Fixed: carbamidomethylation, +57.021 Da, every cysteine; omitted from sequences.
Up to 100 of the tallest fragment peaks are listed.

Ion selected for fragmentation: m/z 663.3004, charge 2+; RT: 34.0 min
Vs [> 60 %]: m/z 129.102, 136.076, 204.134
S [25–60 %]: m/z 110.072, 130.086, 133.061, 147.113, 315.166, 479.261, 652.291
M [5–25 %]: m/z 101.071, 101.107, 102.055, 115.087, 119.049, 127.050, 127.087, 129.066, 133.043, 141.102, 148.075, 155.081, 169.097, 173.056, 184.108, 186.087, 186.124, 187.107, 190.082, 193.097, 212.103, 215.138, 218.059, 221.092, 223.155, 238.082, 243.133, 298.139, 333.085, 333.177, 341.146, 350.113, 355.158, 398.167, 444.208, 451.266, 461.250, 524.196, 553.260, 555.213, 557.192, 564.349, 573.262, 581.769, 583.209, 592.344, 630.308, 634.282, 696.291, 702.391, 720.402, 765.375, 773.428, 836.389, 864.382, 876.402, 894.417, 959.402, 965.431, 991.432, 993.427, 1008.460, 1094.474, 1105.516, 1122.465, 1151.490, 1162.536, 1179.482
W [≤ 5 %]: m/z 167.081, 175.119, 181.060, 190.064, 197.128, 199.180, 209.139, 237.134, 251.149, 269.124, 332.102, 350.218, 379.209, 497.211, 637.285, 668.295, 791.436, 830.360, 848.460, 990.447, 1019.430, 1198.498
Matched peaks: 101.107 -> immonium K, 102.055 -> immonium E, 129.102 -> y1-H2O, 130.086 -> y1-NH3, 136.076 -> immonium Y, 147.113 -> y1, 186.124 -> y2-H2O, 187.107 -> y2-NH3, 193.097 -> a2, 204.134 -> y2, 221.092 -> b2, 269.124 -> internal-GPN, 298.139 -> internal-PAE, 315.166 -> y3-H2O, 333.177 -> y3, 444.208 -> y4-H2O, 553.260 -> y10++, 555.213 -> a5, 573.262 -> y11-NH3++, 581.769 -> y11++, 583.209 -> b5, 630.308 -> y6, 696.291 -> b6, 836.389 -> a8, 864.382 -> b8, 876.402 -> y8-H2O, 894.417 -> y8, 965.431 -> a9, 990.447 -> y9-H2O, 991.432 -> y9-NH3, 993.427 -> b9, 1008.460 -> y9, 1094.474 -> a10, 1105.516 -> y10, 1122.465 -> b10, 1151.490 -> a11, 1162.536 -> y11, 1179.482 -> b11
Assignment: YGPNELPAEEGK, carrying a sodium ion in place of a proton (+21.982 Da) at an undetermined site (90%)
Source protein: Sarcoplasmic/endoplasmic reticulum calcium ATPase 1 (Atp2a1, Q8R429) | Location: 36-47

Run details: Sample: Mus musculus. Experimental condition: strain: mdxmTR; material: skeletal muscle. The digest was prepared with trypsin. The mass spectrometer used for acquisition was Q Exactive.